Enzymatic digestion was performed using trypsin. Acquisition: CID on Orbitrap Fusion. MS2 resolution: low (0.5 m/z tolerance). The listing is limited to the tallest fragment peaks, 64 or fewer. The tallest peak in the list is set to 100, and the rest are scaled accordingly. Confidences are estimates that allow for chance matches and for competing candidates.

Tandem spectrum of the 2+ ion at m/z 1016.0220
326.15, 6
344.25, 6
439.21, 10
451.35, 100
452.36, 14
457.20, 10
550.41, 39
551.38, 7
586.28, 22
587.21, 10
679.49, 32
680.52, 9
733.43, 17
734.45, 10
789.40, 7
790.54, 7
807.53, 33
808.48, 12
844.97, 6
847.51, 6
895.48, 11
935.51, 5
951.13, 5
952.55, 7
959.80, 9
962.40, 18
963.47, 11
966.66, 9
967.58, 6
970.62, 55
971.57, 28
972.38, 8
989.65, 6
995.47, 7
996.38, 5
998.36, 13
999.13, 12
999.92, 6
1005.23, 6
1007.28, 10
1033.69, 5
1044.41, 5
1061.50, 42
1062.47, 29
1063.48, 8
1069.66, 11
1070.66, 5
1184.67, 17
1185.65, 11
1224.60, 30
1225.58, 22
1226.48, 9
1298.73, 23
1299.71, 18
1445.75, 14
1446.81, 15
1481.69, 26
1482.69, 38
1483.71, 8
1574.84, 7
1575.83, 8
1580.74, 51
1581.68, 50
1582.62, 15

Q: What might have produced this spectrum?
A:
#1 (ac)-AETLEFNDVYQEVK(tmtpro), 99%

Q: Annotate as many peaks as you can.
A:
- y_1, 451.35
- y_2, 550.41
- y_3, 679.49
- y_4, 807.53
- y_5, 970.62
- y_6, 1069.66
- y_7, 1184.67
- y_8, 1298.73
- y_9, 1445.75
- y_10, 1574.84
- y_13++, 959.80
- b_3, 344.25
- b_4, 457.20
- b_5, 586.28
- b_6, 733.43
- b_7, 847.51
- b_8, 962.40
- b_9, 1061.50
- b_10, 1224.60
- b_12, 1481.69
- b_13, 1580.74
- y_4-H2O, 789.40
- y_4-NH3, 790.54
- y_5-H2O, 952.55
- b_3-H2O, 326.15
- b_4-H2O, 439.21
- b_9-NH3, 1044.41
- precursor-H2O++, 1007.28
- y_1 isotope, 452.36
- y_2 isotope, 551.38
- b_5 isotope, 587.21
- y_3 isotope, 680.52
- b_6 isotope, 734.45
- y_4 isotope, 808.48
- b_8 isotope, 963.47
- y_5 isotope, 971.57
- b_9 isotope, 1062.47
- y_6 isotope, 1070.66
- y_7 isotope, 1185.65
- b_10 isotope, 1225.58
- y_8 isotope, 1299.71
- y_9 isotope, 1446.81
- y_10 isotope, 1575.83
- b_13 isotope, 1581.68

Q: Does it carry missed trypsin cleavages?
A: No site was missed.

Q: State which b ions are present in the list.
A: b3, b4, b5, b6, b7, b8, b9, b10, b12 and b13.